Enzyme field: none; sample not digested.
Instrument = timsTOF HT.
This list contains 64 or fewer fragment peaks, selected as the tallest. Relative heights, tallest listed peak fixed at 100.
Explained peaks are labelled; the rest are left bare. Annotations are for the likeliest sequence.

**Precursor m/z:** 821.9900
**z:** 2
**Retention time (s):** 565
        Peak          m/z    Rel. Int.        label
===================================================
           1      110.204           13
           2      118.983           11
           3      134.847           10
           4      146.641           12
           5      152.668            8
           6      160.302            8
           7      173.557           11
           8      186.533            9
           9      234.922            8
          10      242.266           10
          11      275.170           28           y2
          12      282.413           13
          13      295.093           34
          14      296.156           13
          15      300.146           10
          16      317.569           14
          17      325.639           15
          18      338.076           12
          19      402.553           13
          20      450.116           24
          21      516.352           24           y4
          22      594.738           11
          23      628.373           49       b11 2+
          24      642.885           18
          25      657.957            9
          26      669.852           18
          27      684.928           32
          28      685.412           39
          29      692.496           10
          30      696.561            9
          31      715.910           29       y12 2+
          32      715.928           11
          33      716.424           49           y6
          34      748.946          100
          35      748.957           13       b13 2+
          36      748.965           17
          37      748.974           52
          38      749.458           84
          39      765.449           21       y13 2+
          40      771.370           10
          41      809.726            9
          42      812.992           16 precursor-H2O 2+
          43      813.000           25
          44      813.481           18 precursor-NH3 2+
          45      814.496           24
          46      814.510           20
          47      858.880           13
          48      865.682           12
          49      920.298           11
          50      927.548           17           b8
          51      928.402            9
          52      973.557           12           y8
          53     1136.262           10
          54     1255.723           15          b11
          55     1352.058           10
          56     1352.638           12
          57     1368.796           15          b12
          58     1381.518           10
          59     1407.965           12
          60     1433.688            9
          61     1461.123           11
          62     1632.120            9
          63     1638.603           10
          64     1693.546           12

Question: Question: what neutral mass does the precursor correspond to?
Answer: First m/z − 1.00728, then × 2: 1641.965 Da.

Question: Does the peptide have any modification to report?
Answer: No, none.

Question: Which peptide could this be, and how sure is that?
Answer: LVITDKEKAEKLKQ
Probability correct: 99%

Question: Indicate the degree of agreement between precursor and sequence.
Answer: Error in ppm: -0.7 (calculated m/z 821.9905).